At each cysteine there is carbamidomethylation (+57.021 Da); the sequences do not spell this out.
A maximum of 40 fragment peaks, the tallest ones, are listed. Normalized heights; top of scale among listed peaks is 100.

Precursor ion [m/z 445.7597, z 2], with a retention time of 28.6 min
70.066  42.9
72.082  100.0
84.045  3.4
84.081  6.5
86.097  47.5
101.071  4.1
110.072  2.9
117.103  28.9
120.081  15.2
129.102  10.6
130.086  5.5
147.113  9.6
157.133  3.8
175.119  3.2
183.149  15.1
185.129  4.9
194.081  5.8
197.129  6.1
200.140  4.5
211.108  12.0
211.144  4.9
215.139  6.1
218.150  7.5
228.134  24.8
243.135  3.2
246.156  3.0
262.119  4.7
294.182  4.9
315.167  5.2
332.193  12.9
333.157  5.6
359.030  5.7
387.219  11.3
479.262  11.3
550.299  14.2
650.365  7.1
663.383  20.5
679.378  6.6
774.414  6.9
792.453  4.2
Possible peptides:
1) VQLAFNAK (99%)
Modified residues: none; Theoretical neutral mass: 889.5022 Da; Precursor mass error: +3.0 ppm; Explained intensity: 68%; Specificity: one end was not made by the enzyme
Peak annotations: 147.11 y(1), 218.15 y(2), 332.19 y(3), 479.26 y(4), 550.30 y(5), 663.38 y(6), 228.13 b(2), 129.10 y(1)-H2O, 130.09 y(1)-NH3, 315.17 y(3)-NH3, 774.41 y(7)-NH3, 211.11 b(2)-NH3, 200.14 a(2), 157.13 int LA-CO, 185.13 int LA, 262.12 int FN, 333.16 int AFN, 72.08 V immonium, 84.05 Q-NH3 immonium, 84.08 K-NH3 immonium, 86.10 L/I immonium, 101.07 Q immonium, 120.08 F immonium

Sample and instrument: The proteins underwent trypsin digestion. Fragmentation was done with HCD.